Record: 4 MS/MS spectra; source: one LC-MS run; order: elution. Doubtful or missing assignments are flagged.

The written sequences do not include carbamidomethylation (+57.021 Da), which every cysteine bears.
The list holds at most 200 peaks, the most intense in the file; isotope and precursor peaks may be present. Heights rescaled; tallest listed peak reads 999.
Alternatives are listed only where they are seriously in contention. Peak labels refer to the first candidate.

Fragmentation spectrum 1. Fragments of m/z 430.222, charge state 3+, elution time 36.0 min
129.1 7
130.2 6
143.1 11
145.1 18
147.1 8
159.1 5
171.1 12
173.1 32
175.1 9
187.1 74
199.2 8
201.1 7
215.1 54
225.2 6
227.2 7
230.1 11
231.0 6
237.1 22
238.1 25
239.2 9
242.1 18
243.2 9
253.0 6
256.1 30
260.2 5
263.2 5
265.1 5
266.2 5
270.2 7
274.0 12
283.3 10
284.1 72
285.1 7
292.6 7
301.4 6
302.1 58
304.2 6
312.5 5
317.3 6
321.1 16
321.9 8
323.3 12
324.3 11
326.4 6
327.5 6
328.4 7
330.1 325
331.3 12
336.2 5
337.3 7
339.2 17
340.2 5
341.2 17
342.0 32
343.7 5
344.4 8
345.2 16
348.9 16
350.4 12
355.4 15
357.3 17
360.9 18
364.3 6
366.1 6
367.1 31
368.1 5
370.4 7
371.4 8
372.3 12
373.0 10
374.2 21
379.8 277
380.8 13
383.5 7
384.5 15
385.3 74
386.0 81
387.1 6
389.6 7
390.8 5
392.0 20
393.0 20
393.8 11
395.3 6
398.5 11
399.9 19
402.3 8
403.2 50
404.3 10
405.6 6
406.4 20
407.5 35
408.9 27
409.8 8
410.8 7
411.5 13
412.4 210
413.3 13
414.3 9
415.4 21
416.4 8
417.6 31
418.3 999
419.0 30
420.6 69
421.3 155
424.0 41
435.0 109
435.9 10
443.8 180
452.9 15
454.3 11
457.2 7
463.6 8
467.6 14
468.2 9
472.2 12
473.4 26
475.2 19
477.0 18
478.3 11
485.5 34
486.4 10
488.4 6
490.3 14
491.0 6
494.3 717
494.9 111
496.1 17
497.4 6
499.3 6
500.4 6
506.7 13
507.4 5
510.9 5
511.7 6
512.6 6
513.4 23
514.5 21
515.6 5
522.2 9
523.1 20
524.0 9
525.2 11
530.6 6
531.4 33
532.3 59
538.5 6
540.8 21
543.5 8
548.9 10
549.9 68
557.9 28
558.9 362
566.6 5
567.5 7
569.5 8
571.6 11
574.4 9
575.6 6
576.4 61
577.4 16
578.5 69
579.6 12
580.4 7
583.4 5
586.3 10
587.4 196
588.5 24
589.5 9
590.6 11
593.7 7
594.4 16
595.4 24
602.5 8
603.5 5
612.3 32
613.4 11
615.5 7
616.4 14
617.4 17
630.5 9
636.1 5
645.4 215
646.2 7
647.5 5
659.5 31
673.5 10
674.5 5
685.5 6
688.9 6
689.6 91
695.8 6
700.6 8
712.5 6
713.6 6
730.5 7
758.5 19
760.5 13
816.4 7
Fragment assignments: 374.2 = y3, 473.4 = y4, 659.5 = y6, 379.8 = y7++, 443.8 = y8++, 494.3 = y9++, 558.9 = y10++, 587.4 = y11++, 173.1 = b2, 302.1 = b3, 403.2 = b4, 557.9 = b11++, 435.0 = y8-H2O++, 284.1 = b3-H2O, 330.1 = y6++ or y9+++, 386.0 = b4-NH3 or y11-H2O+++, 404.3 = b4 isotope
Top hit: N[Deamidated]GETQVGEVAKR (near certain, 99%)

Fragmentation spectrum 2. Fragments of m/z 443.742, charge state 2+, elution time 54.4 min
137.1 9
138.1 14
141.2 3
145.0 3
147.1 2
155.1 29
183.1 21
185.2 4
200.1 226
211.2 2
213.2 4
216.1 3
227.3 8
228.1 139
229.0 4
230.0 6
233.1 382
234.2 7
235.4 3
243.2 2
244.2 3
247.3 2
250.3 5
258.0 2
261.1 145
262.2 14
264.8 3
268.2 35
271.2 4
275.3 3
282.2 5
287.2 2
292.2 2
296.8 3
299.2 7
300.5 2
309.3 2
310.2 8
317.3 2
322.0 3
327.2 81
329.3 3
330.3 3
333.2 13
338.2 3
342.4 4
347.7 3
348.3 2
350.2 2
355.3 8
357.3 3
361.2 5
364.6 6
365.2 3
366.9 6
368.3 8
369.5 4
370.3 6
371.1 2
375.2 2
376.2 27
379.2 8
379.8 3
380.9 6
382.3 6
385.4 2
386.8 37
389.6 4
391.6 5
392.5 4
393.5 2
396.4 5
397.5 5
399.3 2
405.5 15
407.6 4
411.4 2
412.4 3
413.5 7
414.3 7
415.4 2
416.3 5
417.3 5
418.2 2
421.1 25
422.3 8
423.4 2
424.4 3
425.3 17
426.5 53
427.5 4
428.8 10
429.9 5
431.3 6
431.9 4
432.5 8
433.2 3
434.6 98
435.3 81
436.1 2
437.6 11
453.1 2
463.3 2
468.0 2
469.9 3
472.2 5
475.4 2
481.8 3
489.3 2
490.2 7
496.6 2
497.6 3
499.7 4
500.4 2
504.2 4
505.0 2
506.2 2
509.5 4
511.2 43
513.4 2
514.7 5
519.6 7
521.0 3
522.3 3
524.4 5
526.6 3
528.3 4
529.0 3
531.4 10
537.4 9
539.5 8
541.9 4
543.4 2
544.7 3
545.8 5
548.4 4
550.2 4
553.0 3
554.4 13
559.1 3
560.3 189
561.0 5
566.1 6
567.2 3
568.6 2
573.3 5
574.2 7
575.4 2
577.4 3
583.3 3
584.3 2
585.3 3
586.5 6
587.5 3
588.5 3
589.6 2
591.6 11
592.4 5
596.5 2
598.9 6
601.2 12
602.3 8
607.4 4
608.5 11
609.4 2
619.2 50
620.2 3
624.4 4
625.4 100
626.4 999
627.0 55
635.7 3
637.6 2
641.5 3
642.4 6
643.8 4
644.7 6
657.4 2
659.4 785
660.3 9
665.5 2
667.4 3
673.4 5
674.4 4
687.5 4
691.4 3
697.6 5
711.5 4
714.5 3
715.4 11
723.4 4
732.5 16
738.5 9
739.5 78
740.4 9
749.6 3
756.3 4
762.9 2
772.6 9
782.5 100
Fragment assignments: 155.1 = y1, 268.2 = y2, 511.2 = y4, 626.4 = y5, 739.5 = y6, 261.1 = b2, 376.2 = b3, 619.2 = b5, 233.1 = a2, 434.6 = precursor-H2O++, 620.2 = b5 isotope, 740.4 = y6 isotope
Top hit: FIDNELK[Label:13C(6)15N(2)] (near certain, 99%)

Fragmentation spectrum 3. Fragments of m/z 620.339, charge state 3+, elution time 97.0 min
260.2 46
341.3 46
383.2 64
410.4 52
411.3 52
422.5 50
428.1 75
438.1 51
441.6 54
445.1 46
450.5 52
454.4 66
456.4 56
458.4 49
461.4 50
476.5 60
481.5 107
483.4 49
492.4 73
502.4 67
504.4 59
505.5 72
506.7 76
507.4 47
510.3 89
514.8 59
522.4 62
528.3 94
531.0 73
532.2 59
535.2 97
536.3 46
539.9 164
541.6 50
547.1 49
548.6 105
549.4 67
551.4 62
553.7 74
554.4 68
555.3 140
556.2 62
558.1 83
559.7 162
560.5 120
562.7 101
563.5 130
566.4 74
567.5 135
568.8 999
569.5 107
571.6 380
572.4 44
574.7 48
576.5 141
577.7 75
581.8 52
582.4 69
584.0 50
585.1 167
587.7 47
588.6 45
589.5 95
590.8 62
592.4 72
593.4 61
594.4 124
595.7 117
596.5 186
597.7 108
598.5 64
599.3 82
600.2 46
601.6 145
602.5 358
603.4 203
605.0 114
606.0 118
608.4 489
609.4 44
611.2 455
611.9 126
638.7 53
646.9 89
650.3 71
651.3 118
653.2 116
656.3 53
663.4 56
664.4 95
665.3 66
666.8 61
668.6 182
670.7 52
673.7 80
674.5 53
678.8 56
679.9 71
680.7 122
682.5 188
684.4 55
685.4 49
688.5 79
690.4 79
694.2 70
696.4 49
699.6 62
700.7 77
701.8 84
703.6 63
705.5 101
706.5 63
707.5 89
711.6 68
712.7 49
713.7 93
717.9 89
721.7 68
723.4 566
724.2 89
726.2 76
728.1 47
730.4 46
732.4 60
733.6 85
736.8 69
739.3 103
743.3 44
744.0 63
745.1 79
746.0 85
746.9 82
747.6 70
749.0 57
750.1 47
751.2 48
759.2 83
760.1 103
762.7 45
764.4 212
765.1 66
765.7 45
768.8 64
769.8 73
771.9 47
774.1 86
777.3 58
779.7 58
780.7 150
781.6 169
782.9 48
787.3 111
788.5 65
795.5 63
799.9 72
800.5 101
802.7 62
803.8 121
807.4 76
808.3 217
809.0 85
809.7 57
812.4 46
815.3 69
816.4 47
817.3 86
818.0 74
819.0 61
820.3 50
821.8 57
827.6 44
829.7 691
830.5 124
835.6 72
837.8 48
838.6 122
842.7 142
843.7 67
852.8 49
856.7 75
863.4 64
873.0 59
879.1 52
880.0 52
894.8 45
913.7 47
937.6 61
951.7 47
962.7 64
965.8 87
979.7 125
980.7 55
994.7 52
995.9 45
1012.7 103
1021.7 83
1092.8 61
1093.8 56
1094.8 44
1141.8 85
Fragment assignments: 341.3 = y3, 567.5 = y5, 682.5 = y6, 781.6 = y7, 838.6 = y8, 568.8 = y11++, 774.1 = y15++, 410.4 = b4, 481.5 = b5, 594.4 = b6, 723.4 = b7, 1021.7 = b10, 539.9 = b11++, 589.5 = b12++, 646.9 = b13++, 760.1 = b15++, 576.5 = b6-H2O, 705.5 = b7-H2O, 724.2 = b7 isotope
Top hit: QIAPAIEPSNGVDIIDAK[Label:13C(6)15N(2)] (near certain, 99%)

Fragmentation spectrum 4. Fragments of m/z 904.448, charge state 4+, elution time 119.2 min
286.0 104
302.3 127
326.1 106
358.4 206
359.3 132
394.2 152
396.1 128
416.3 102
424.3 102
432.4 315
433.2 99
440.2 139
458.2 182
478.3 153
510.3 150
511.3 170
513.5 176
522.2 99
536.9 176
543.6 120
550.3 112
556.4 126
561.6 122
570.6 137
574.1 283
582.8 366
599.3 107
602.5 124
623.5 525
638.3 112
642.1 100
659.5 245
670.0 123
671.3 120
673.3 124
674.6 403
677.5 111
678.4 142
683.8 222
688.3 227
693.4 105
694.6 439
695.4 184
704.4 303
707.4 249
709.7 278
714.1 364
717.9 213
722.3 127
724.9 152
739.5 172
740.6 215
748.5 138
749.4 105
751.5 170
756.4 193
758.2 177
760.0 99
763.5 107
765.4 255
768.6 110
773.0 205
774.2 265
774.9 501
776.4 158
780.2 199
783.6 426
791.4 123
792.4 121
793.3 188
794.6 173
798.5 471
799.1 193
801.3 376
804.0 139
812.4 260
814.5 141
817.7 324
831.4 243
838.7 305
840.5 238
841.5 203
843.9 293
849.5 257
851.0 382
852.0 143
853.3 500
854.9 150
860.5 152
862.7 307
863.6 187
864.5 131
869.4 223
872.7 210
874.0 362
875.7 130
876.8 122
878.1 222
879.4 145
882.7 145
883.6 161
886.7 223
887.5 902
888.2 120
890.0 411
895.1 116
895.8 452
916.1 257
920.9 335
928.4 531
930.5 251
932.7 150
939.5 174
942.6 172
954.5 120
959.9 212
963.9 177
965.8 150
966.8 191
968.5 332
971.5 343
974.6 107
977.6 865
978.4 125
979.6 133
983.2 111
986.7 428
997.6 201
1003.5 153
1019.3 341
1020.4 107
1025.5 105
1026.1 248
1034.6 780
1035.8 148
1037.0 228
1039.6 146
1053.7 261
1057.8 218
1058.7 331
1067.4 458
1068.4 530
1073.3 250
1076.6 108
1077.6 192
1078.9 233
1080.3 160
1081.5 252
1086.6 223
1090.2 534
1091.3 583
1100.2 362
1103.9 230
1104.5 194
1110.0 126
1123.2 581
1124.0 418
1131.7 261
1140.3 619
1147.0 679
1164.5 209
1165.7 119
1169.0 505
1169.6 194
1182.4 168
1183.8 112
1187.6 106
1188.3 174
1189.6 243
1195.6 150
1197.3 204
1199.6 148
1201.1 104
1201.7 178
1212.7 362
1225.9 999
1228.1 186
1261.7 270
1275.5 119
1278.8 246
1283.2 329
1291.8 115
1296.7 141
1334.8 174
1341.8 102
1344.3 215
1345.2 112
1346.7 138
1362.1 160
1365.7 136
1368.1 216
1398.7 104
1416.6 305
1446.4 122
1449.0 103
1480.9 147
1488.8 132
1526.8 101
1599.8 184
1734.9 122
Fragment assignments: 510.3 = y4, 623.5 = y5, 694.6 = y6, 765.4 = y7, 1067.4 = y11, 582.8 = y12++, 1278.8 = y14, 1068.4 = y22++, 798.5 = y24+++, 971.5 = y28+++, 977.6 = b18++, 1140.3 = b21++, 1169.0 = b22++, 1225.9 = b24++, 979.6 = b10 or y10-NH3
Top hit: LGSTADASEFENKEPYDVLIVGGGPASGSAAIYTAR picked at isotope +1 (toss-up, 60%) / LGSTADASEFEN[Deamidated]KEPYDVLIVGGGPASGSAAIYTAR (long shot, 15%)

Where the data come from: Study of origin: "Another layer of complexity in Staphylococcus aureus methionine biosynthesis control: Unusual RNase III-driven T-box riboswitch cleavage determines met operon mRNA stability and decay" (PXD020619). Source species: Staphylococcus aureus subsp. aureus str. Newman. The proteins underwent trypsin digestion. Fragmented by CID. MS2 resolution: low (0.5 m/z tolerance).